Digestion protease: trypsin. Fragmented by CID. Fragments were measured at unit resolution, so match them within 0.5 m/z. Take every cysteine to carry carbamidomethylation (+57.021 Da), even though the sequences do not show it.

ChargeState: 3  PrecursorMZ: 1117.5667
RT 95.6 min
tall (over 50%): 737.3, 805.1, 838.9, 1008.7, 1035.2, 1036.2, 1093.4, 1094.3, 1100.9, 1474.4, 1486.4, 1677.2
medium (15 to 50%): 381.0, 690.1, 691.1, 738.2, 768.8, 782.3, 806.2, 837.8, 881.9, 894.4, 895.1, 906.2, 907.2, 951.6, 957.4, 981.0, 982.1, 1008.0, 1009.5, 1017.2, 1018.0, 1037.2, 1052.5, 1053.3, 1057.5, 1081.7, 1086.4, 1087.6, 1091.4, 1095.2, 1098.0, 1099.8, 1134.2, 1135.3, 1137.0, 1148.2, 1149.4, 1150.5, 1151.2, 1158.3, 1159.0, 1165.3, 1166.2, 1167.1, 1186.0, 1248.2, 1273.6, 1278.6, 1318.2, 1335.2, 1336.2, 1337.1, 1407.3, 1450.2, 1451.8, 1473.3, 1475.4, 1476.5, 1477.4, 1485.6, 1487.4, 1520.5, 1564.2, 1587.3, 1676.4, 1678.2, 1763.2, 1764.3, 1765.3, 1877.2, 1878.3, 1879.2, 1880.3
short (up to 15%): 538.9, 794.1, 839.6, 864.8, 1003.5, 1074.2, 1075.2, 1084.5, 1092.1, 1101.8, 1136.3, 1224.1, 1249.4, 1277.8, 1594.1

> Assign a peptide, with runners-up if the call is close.
NFNYGQAGEALGLDLLSNPELVETDPVISFK [99%]

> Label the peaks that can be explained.
  381.0 y3+
  538.9 b4+
  690.1 y6+
  737.3 y13++
  782.3 b15++
  794.1 y14++
  805.1 y7+
  806.2 y7+ 13C
  837.8 y15++
  838.9 b16++
  894.4 y16++
  906.2 y8+
  981.0 b9+
  982.1 b9+ 13C
  1008.7 y18++
  1017.2 y9-H2O+
  1035.2 y9+
  1036.2 y9+ 13C
  1052.5 b20++
  1093.4 y20++
  1099.8 b21-H2O++
  1134.2 y10+
  1148.2 b11-NH3+
  1150.5 y21++
  1159.0 b22++
  1165.3 b11+
  1166.2 b11+ 13C
  1186.0 y22++
  1273.6 b24++
  1278.6 y24++
  1335.2 b13+
  1450.2 b14+
  1473.3 y13+
  1485.6 b28++
  1676.4 b16+

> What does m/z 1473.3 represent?
m/z 1473.3, ion y13+, the last 13 residues (PELVETDPVISFK), charge 1+.

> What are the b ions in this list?
b4, b9, b11, b13, b14, b15, b16, b20, b22, b24 and b28.